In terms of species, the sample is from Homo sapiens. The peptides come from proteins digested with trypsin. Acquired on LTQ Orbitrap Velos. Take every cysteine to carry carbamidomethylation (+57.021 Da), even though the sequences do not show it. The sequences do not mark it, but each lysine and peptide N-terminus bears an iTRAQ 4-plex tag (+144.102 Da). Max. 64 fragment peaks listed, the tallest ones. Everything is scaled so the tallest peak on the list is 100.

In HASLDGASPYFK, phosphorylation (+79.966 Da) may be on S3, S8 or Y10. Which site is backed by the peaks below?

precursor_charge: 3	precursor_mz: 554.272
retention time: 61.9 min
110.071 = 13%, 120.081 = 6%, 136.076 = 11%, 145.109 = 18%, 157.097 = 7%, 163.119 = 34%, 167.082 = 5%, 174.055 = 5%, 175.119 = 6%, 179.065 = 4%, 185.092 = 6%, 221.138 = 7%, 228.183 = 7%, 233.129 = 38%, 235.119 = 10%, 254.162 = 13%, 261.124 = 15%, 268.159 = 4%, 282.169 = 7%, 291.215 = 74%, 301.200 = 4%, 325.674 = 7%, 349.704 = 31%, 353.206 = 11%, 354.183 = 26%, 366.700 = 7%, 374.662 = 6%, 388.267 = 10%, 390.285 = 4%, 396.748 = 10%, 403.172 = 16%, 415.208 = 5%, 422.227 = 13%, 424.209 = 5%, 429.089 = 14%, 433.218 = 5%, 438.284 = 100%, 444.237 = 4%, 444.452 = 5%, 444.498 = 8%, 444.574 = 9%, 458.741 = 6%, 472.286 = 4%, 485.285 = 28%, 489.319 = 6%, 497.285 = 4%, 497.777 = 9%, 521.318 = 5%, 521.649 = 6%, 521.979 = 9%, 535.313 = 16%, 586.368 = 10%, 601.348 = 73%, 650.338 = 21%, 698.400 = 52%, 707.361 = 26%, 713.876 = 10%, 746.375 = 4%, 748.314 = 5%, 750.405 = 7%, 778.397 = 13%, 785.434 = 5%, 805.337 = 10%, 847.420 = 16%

Supporting ion data: b5(2+) at 374.662, b6(2+) at 403.172 and b6 at 805.337. Fit: S3, not S8. Fits S3, not Y10: y4(2+) at 349.704, y3 at 601.348 and y4 at 698.400. The modification is placed on S3, which gives HAS(ph)LDGASPYFK.

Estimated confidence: confident
Peak identities: 291.215 -> y1, 438.284 -> y2, 601.348 -> y3, 698.400 -> y4, 349.704 -> y4(2+), 785.434 -> y5, 282.169 -> b1, 353.206 -> b2, 748.314 -> b5, 374.662 -> b5(2+), 805.337 -> b6, 403.172 -> b6(2+), 422.227 -> b3-98, 535.313 -> b4-98, 268.159 -> b4-98(2+), 650.338 -> b5-98, 325.674 -> b5-98(2+), 707.361 -> b6-98, 354.183 -> b6-98(2+), 778.397 -> b7-98, 433.218 -> b8-98(2+), 157.097 -> internal-SP-28, 167.082 -> internal-SP-18, 185.092 -> internal-SP, 233.129 -> internal-PY-28, 261.124 -> internal-PY, 110.071 -> immonium H, 120.081 -> immonium F, 136.076 -> immonium Y, 145.109 -> whole tag